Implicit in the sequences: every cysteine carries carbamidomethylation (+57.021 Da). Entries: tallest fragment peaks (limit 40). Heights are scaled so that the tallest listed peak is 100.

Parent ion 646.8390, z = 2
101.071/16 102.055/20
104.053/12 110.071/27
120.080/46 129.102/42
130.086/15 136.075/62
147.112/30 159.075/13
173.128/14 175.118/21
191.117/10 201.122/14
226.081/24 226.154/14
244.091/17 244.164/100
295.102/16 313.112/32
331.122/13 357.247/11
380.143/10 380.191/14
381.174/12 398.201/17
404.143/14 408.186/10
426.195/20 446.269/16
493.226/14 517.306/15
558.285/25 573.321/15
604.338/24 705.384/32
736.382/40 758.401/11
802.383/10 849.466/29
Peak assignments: 147.112 = y1 +K; 244.164 = y2 +P; 357.247 = y3 +I; 573.321 = y5 +SE; 736.382 = y6 +Y; 849.466 = y7 +L; 244.091 = b2 +EN; 331.122 = b3 +S; 129.102 = y1-H2O; 130.086 = y1-NH3; 226.154 = y2-H2O; 226.081 = b2-H2O; 313.112 = b3-H2O; 426.195 = b4-H2O; 102.055 = a1; 173.128 = SL-CO internal; 201.122 = SL internal; 380.143 = YSE internal; 493.226 = LYSE internal; 136.075 = imm. Y
Rank 1: ENSLLYSEIPK (99%)
Modified residues: none | Theoretical neutral mass: 1291.6660 Da | Error: -2.0 ppm | Share of listed intensity explained: 60% | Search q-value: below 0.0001 | From protein: dipeptidyl-peptidase IV (DPP9, A0A671ULT1) | Protein's organism: Sparus aurata | Precursor neutral mass: 1291.663 Da | Residues whose order the peaks leave open: E1-N2, S7-E8

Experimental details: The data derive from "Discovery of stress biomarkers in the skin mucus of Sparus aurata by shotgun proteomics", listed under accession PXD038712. The biological source of the sample is Sparus aurata. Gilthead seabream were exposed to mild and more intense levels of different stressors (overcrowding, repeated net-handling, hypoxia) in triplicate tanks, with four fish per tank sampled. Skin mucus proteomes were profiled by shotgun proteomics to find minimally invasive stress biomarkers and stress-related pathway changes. Sample details: material: skin mucus; treatment: hypoxia. The protease here was trypsin. Mass spectrometer: Q Exactive.